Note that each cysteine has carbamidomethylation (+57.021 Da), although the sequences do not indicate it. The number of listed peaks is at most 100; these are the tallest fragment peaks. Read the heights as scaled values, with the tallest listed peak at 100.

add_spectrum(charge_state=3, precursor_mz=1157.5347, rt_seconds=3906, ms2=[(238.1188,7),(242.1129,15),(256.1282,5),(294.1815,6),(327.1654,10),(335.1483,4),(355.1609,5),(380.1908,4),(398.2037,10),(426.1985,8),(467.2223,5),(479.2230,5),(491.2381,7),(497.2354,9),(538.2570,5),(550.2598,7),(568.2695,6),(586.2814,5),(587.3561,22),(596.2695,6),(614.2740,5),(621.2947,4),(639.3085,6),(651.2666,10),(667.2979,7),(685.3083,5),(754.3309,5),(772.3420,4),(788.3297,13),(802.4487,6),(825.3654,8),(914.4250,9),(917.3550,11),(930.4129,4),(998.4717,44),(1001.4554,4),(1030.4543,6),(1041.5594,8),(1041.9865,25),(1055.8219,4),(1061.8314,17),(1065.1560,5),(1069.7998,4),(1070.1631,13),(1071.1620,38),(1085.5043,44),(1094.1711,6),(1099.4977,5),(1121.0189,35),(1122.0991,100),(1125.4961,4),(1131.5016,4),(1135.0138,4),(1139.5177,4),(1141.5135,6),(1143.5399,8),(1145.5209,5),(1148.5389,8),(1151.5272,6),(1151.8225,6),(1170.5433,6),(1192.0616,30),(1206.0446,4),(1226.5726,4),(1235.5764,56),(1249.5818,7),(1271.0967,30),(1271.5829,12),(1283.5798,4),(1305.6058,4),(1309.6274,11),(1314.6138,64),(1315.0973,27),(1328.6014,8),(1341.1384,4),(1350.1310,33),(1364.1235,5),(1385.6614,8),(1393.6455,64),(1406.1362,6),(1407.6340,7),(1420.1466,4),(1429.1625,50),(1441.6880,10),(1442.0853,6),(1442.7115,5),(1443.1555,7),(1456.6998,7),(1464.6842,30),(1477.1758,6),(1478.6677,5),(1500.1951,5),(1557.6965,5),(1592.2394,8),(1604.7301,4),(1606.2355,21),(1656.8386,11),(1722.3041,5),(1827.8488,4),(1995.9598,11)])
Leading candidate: STAPS[Formyl]AAASASASAAASSPAGGGAEALELLEHCGVCR (45%) or STAPSAAAS[Formyl]ASASAAASSPAGGGAEALELLEHCGVCR (25%)
Fragment assignments (top candidate):
y2 335.15
y4 491.24
y5 651.27
y6 788.33
y8 1030.45
y9 1143.54
y11 1385.66
y12 1456.70
y17 1827.85
y17^2 914.43
y19 1995.96
y19^2 998.47
y20^2 1041.99
y21^2 1085.50
y22^2 1121.02
y24^2 1192.06
y25^2 1235.58
y26^2 1271.10
y27^2 1314.61
y28^2 1350.13
y29^2 1393.65
y30^2 1429.16
y31^2 1464.68
y32^2 1500.20
y33^2 1557.70
y34^2 1606.24
y34^3 1071.16
b7 614.27
b8 685.31
b9 772.34
b11 930.41
b12 1001.46
y25-H2O^2 1226.57
y27-H2O^2 1305.61
y28-H2O^2 1341.14
y30-H2O^2 1420.15
b3-H2O 242.11
b7-H2O 596.27
b8-H2O 667.30
b9-H2O 754.33
b10-H2O 825.37
b14-H2O 1141.51
b16-H2O 1283.58
a7 586.28
precursor-H2O^3 1151.53
int. SPA-H2O 238.12
int. SPA 256.13
int. APS[Formyl]A 355.16
int. LEH 380.19
int. PS[Formyl]AAA 426.20

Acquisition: The material is from Homo sapiens. Recorded for this sample: strain: HEK293T; material: cells; genotype: FLAG-KAP1 overexpression. The sample was digested using trypsin. Setup: Q Exactive, HCD.